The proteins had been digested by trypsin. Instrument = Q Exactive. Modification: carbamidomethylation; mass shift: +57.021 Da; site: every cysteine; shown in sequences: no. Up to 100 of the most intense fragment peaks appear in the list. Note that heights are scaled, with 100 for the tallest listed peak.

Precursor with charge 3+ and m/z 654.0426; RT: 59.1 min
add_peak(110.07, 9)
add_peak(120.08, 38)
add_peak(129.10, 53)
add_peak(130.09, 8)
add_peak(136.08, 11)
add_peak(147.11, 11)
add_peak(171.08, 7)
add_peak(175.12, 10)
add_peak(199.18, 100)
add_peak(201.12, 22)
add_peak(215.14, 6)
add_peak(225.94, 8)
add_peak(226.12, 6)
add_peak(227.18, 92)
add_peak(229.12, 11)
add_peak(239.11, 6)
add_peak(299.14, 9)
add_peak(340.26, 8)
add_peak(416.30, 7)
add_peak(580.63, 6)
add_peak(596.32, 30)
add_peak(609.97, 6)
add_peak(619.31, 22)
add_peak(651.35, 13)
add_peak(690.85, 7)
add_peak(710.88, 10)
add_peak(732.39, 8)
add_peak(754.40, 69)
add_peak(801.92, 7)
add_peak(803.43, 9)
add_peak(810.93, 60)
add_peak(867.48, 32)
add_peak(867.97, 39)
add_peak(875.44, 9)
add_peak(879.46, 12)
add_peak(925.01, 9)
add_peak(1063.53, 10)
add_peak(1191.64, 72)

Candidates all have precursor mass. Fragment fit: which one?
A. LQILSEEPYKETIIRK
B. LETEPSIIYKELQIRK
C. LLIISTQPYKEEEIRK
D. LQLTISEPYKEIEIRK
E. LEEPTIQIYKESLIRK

(C)
Compare the matched b and y ions: 2 for A, 2 for B, 11 for C, 2 for D and 2 for E.

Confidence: confident, 99%
Marked peaks:
- 129.10: y1-H2O
- 130.09: y1-NH3
- 136.08: immonium Y
- 147.11: y1
- 199.18: a2
- 201.12: IS internal
- 226.12: QP internal
- 227.18: b2
- 340.26: b3
- 416.30: y3
- 596.32: y9^2
- 651.35: y10-H2O^2
- 710.88: y11^2
- 754.40: y12^2
- 801.92: y13-H2O^2
- 803.43: y6
- 810.93: y13^2
- 867.48: y14^2
- 1191.64: y9